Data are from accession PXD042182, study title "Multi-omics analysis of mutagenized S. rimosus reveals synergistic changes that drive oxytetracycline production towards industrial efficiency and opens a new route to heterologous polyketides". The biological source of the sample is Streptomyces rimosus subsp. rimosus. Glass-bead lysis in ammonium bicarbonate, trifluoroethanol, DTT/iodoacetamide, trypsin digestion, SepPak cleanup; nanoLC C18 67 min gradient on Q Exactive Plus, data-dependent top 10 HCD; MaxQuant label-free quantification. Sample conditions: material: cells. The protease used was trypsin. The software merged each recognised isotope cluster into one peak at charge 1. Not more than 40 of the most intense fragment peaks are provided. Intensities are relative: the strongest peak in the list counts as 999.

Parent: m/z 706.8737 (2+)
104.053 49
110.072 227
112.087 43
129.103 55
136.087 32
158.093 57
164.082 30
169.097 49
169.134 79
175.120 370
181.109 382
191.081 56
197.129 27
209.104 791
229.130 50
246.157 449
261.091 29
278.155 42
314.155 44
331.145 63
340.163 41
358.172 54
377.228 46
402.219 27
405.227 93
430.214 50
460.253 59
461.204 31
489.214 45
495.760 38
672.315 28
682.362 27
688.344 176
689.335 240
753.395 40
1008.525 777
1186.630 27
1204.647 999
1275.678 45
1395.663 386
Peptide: HAPVPGTAVVHGDR, probability 90%
Modified residues: none | Chemical formula: C61H97N21O18 | Theoretical neutral mass: 1411.7320 Da | Mass error: +0.6 ppm | Explained intensity: 67% | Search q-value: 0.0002 | Taxon: Streptomyces rimosus | Observed mass: 1411.733 Da
Peak assignments: y1 at 175.120; y6 at 682.362; y7 at 753.395; y10 at 1008.525; y12 at 1204.647; y13 at 1275.678; b2 at 209.104; b4 at 405.227; y1-NH3 at 158.093; y10-H2O++ at 495.760; y12-H2O at 1186.630; a2 at 181.109; a4 at 377.228; int(AP) at 169.097; int(PV-CO) at 169.134; int(PV) at 197.129; immonium H at 110.072; immonium R-NH3 at 112.087